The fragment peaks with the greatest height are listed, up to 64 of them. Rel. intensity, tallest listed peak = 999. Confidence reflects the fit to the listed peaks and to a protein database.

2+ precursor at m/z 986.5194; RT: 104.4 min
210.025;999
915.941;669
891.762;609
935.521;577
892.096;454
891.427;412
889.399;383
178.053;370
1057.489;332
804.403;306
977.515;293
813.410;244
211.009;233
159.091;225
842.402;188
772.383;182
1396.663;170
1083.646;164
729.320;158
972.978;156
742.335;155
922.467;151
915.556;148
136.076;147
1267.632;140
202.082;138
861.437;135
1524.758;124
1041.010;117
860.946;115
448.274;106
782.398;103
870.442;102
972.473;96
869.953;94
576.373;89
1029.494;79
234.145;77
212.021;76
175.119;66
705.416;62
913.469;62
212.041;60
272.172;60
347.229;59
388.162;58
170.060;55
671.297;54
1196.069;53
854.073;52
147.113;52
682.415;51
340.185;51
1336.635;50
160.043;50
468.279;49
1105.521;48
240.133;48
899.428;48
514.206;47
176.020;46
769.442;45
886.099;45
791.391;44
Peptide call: C(pyrocam)RVNSAAFPAPIEKTISK (70%); else none of these (30%)
Precursor neutral mass: 1971.024 Da
Peak assignments: 889.40 = b8, 1057.49 = b10, 804.40 = b15-18(2+), 977.52 = precursor-18(2+), 813.41 = b15(2+), 1396.66 = b13, 1083.65 = y10, 742.34 = b7, 915.56 = y8, 1267.63 = b12, 861.44 = b16-17(2+), 1524.76 = b14, 860.95 = b16-18(2+), 448.27 = y4, 869.95 = b16(2+), 576.37 = y5, 1029.49 = a10, 234.15 = y2, 705.42 = y6, 913.47 = b17(2+), 347.23 = y3, 671.30 = b6, 147.11 = y1, 682.42 = internal PIEKTI, 340.19 = internal PIE, 468.28 = internal PIEK

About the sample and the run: Species in the dataset: Homo sapiens and Mus musculus. The peptides come from proteins digested with trypsin. Instrument for these spectra: Q Exactive.